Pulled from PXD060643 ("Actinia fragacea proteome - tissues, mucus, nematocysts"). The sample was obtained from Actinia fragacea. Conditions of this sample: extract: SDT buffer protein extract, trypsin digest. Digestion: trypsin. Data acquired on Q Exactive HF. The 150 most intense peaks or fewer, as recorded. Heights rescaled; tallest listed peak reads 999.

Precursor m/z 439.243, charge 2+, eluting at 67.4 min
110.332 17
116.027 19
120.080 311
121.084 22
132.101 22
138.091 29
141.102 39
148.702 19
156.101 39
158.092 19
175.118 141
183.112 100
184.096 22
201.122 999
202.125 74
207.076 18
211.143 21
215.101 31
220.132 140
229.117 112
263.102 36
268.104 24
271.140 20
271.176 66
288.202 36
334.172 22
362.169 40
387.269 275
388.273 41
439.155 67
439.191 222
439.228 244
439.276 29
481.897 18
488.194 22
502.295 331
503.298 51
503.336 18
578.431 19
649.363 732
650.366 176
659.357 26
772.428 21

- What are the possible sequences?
  DLFDVLR
Confidence: 95%

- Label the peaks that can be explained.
  175.118 [y1], 288.202 [y2], 387.269 [y3], 502.295 [y4], 649.363 [y5], 229.117 [b2], 158.092 [y1-17], 271.176 [y2-17], 201.122 [a2], 215.101 [int. DV], 263.102 [int. FD], 362.169 [int. FDV], 120.080 [Imm-F], 121.084 [Imm-F isotope], 202.125 [a2 isotope], 388.273 [y3 isotope], 503.298 [y4 isotope], 650.366 [y5 isotope]